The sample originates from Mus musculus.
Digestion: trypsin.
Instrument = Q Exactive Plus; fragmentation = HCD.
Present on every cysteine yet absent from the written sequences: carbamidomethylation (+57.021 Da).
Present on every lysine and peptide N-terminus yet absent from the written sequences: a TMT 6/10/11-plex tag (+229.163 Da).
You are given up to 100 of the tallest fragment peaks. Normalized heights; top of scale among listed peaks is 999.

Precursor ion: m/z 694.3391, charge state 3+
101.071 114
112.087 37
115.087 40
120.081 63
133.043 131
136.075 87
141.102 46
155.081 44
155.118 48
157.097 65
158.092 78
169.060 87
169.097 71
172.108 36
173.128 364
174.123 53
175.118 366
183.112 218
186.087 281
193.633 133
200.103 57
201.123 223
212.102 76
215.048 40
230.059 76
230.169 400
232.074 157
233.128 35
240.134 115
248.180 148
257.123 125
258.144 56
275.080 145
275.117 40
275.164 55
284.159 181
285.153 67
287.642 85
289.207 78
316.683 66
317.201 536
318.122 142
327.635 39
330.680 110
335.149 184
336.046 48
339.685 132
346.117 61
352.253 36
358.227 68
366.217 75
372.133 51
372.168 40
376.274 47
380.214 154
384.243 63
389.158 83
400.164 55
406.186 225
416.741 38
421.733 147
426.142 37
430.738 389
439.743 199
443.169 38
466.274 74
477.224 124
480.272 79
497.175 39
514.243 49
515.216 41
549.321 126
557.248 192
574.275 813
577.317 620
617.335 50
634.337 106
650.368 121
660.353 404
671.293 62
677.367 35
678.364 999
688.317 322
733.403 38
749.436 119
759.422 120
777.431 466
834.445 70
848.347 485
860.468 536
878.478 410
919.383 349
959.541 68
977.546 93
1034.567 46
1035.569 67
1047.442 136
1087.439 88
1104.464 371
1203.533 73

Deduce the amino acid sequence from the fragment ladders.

In neutral form, the 3+ precursor at m/z 694.3391 has a mass of 2079.995 Da.

The y-ion series, read from the C-terminus, with a start of 19.018 (water plus a proton):
y1 175.118: +156.100 = R
y2 335.149: +160.031 = C(+57.02)
y3 406.186: +71.037 = A
y4 477.224: +71.038 = A
y5 574.275: +97.051 = P
y6 688.317: +114.042 = N
y7 848.347: +160.030 = C(+57.02)
y8 919.383: +71.036 = A
y9 1047.442: +128.059 = Q
y10 1104.464: +57.022 = G
y11 1203.533: +99.069 = V
MH+ minus the last y ion: 877.47 = a gap, left open

The b ladder begins at 1.007 (a proton) and is read from the N-terminus:
b1 317.201: +316.194 = S with the terminal +229.16
b3 577.317: +260.116 = perhaps L/I + M(+15.99), or P + Y (order unknown)
b4 678.364: +101.047 = T
b5 777.431: +99.067 = V
b6 878.478: +101.047 = T
b7 977.546: +99.068 = V
b8 1034.567: +57.021 = G

So far the sequence reads S[260.116]TVTVGQACNPAACR, with masses in place of the unread parts.

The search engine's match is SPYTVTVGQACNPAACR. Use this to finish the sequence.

Gap 260.116 -> PY (260.116)
Peptide mass: 2080.003 Da (calculated).

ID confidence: 0.99
Ion assignments:
101.071 → imm(Q)
112.087 → imm(R-NH3)
133.043 → imm(C(cam))
136.075 → imm(Y)
141.102 → internal PA-CO
157.097 → internal VG
158.092 → y1-NH3
169.097 → internal PA
172.108 → internal QA-CO
173.128 → internal TV-CO
175.118 → y1
183.112 → internal TV-H2O
186.087 → internal GQ
200.103 → internal QA
201.123 → internal TV
212.102 → internal NP
230.169 → whole tag
232.074 → internal AC
240.134 → internal PAA
257.123 → internal GQA
258.144 → internal TVG
275.080 → internal CN
285.153 → internal VGQ
287.642 → y5++
289.207 → a1
317.201 → b1
318.122 → y2-NH3
335.149 → y2
346.117 → internal ACN
372.133 → internal CNP
389.158 → y3-NH3
400.164 → internal PAAC
406.186 → y3
443.169 → internal ACNP
477.224 → y4
549.321 → a3
557.248 → y5-NH3
574.275 → y5
577.317 → b3
650.368 → a4
660.353 → b4-H2O
671.293 → y6-NH3
678.364 → b4
688.317 → y6
749.436 → a5
759.422 → b5-H2O
777.431 → b5
848.347 → y7
860.468 → b6-H2O
878.478 → b6
919.383 → y8
959.541 → b7-H2O
977.546 → b7
1034.567 → b8
1047.442 → y9
1087.439 → y10-NH3
1104.464 → y10
1203.533 → y11